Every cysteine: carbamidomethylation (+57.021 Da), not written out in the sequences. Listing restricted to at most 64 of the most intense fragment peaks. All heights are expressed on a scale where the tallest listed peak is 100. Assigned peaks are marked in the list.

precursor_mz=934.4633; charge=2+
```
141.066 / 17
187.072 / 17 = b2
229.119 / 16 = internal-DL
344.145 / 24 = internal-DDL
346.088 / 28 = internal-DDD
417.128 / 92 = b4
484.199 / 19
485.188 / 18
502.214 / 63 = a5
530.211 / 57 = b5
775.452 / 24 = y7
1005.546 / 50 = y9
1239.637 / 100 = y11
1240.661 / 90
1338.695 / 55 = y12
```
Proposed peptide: ADDDLVSFTEVTDTLVK
Assignment confidence: very likely
Next best: none in contention
Modified residues: none | Chemical formula: C81H130N18O32 | Cleavages seen: 6 of 16 | Protein match: Probable helicase senataxin (Setx, A2AKX3) | Taxon: Mus musculus | Order not shown by the fragments: A1-D2, S7-F8, T9-E10, V11-K17

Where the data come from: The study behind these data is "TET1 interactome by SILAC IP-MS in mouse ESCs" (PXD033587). In terms of species, the sample is from Mus musculus. Experimental condition: material: embryonic stem cells; silac mix: Tet1 FLAG IP (light) vs empty vector IP (heavy). Proteins were proteolysed with trypsin. For these measurements the instrument was LTQ Orbitrap Velos and fragmentation was done by HCD.